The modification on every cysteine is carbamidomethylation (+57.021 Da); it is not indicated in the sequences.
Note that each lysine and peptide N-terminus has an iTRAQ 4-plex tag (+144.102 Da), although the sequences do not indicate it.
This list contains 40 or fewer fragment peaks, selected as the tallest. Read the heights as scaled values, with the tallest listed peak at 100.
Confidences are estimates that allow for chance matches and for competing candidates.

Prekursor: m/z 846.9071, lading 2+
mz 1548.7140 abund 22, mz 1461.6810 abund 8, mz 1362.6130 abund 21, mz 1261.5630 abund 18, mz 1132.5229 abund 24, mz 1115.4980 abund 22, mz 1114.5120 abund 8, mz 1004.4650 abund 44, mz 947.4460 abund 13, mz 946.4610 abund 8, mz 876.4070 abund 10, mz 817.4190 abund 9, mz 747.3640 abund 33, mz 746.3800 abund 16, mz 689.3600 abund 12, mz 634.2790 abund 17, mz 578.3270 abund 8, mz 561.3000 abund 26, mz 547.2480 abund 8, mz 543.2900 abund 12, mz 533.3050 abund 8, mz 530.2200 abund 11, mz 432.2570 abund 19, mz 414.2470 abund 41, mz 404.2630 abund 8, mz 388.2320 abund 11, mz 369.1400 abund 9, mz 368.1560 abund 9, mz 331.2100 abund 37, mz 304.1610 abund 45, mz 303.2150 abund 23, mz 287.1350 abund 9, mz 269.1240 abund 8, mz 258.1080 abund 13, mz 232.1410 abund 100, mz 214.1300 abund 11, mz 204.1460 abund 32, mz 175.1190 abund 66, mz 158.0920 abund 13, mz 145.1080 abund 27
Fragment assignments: 232.14 -> b1; 175.12 -> y1; 304.16 -> y2; 1004.47 -> y9; 414.25 -> b3-H2O; 331.21 -> b2; 747.36 -> y6; 204.15 -> a1; 145.11 -> tag ion; 561.30 -> b4; 1132.52 -> y10; 303.22 -> a2; 1115.50 -> y10-NH3; 1362.61 -> y12; 432.26 -> b3; 1261.56 -> y11; 634.28 -> y5; 746.38 -> b6; 158.09 -> y1-NH3; 258.11 -> internal EQ; 947.45 -> y8; 543.29 -> b4-H2O; 689.36 -> b5; 530.22 -> y4-NH3; 876.41 -> y7; 287.14 -> y2-NH3; 817.42 -> b7; 1461.68 -> y13; 946.46 -> b8; 547.25 -> y4; 1114.51 -> y10-H2O; 404.26 -> a3; 533.31 -> a4
Hits:
  SVTEQGAELSNEER (prob. 99%)
Elemental formula: C65[13C]3H113N20[15N]O29 | Theoretical neutral mass: 1691.8084 Da | Precursor mass error: -5.2 ppm | Share of listed intensity explained: 91% | Precursor neutral mass: 1691.800 Da | Residues the ladder does not order: N11-E12

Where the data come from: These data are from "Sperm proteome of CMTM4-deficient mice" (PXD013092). Material from Mus musculus was analysed. Sample conditions: material: sperm; itraq mix: Cmtm4 knockout and wild type. Protein digestion was performed with trypsin. Instrument: Q Exactive.